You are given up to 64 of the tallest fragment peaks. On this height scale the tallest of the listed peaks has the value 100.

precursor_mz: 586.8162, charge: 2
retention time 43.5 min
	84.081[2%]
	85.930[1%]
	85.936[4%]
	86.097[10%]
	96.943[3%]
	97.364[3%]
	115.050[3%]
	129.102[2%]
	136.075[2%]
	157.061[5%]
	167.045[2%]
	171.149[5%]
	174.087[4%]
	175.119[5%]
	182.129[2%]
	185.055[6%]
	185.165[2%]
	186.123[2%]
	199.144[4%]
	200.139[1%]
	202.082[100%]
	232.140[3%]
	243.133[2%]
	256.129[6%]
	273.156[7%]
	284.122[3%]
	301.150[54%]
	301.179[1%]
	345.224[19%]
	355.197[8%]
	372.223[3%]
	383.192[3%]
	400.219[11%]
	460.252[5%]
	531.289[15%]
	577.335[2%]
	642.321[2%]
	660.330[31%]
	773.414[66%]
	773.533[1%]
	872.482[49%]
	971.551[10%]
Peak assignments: 175.12 y1 | 232.14 y2 | 345.22 y3 | 460.25 y4 | 531.29 y5 | 660.33 y6 | 773.41 y7 | 872.48 y8 | 971.55 y9 | 202.08 b2 | 301.15 b3 | 400.22 b4 | 642.32 y6-H2O | 185.06 b2-NH3 | 284.12 b3-NH3 | 383.19 b4-NH3 | 174.09 a2 | 273.16 a3 | 372.22 a4 | 171.15 internal-VV-CO | 199.14 internal-VV | 243.13 internal-IE | 86.10 immonium L/I
Candidates, best first:
1. SNVVIEADLGR: secure
Elemental formula: C49H85N15O18
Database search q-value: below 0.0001
Organism: Paracoccus denitrificans

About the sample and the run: Origin (species): Paracoccus denitrificans SD1. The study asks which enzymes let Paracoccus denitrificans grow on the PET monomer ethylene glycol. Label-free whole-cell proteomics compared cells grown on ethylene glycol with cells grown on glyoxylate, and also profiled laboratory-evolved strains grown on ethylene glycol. Proteins were cut into peptides with trypsin. Spectra were acquired by HCD fragmentation; the instrument was Orbitrap Exploris 480.